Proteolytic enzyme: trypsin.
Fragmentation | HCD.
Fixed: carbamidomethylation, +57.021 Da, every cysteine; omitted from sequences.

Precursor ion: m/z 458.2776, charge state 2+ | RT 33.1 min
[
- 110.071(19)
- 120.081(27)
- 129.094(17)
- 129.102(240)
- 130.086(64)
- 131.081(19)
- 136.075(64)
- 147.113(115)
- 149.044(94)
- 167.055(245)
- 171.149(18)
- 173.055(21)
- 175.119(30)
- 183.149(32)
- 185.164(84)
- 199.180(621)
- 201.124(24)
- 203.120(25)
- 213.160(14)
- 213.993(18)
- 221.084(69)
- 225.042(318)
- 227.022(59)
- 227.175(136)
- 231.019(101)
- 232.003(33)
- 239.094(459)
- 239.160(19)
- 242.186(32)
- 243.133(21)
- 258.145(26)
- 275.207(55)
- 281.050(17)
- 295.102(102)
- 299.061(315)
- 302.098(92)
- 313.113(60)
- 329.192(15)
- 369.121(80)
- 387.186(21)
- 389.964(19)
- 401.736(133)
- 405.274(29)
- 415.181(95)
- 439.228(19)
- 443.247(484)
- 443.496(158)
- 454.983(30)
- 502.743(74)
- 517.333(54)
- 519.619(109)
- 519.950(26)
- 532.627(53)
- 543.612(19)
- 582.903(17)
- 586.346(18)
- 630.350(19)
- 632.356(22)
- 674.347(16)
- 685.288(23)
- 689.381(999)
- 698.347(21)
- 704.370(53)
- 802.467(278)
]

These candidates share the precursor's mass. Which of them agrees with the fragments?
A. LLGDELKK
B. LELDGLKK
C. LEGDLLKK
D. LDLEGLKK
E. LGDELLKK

A, that is, LLGDELKK. b and y ions matched in the spectrum: 8 for A, 5 for B, 6 for C, 4 for D and 5 for E.

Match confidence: near certain
Assignments:
- 129.102: y1-H2O
- 130.086: y1-NH3
- 147.113: y1
- 199.180: a2
- 227.175: b2
- 275.207: y2
- 302.098: internal GDE
- 401.736: y7²⁺
- 415.181: internal LGDE
- 517.333: y4
- 632.356: y5
- 689.381: y6
- 802.467: y7